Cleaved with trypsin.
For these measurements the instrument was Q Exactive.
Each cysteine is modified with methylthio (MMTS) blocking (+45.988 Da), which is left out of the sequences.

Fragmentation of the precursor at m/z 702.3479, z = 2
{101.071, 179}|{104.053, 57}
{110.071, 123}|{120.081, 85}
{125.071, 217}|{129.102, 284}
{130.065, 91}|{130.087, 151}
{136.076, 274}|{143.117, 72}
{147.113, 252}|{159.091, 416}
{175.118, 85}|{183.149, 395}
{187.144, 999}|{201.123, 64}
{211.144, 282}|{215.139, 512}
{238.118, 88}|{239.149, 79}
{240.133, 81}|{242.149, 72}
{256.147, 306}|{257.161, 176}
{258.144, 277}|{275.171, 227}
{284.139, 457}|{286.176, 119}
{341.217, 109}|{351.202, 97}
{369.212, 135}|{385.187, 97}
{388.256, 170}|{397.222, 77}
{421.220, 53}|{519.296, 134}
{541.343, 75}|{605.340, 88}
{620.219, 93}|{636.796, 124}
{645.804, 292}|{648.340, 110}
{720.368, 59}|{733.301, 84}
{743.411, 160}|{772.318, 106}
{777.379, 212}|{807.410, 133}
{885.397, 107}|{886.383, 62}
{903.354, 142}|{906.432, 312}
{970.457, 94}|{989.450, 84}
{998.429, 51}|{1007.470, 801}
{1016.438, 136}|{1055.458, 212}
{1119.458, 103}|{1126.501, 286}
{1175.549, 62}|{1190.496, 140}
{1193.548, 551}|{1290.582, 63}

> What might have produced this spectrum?
LPWTEEEMIQK
ID confidence: 0.99

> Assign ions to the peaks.
147.113 = y1 | 275.171 = y2 | 388.256 = y3 | 519.296 = y4 | 648.340 = y5 | 777.379 = y6 | 1007.470 = y8 | 1193.548 = y9 | 645.804 = y10(2+) | 211.144 = b2 | 397.222 = b3 | 885.397 = b7 | 1016.438 = b8 | 129.102 = y1-H2O | 130.087 = y1-NH3 | 257.161 = y2-H2O | 258.144 = y2-NH3 | 1175.549 = y9-H2O | 636.796 = y10-H2O(2+) | 998.429 = b8-H2O | 183.149 = a2 | 242.149 = IQ internal | 284.139 = PW internal | 385.187 = PWT internal | 772.318 = PWTEEE internal | 101.071 = Q immonium | 104.053 = M immonium | 159.091 = W immonium